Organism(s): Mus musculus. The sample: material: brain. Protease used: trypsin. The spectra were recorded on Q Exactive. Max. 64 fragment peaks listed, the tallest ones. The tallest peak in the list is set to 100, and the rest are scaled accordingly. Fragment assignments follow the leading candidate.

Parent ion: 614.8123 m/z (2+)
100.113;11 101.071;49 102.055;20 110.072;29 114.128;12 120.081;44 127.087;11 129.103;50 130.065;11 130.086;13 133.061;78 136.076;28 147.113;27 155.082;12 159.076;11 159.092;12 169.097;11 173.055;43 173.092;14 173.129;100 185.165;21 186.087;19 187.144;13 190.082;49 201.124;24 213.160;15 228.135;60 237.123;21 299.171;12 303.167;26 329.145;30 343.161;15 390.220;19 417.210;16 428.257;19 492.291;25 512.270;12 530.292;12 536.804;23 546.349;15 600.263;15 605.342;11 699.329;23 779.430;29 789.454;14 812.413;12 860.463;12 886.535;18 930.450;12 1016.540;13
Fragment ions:
101.07  immonium Q
102.06  immonium E
133.06  y1
173.06  y2-NH3
173.09  a2
190.08  y2
303.17  y3
329.15  b3
343.16  internal QVD
417.21  y4
530.29  y5
600.26  b6
699.33  b7
812.41  b8
Leading candidate: AEQVDGVINLGN
Estimated probability: 99%
Modifications: none
Molecular formula: C51H85N15O20
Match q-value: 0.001
Protein: Spectrin alpha chain, erythrocytic 1 (Spta1, P08032)
Protein's organism: Mus musculus
Order not fixed by the main ion series: A1-Q3, V4-G6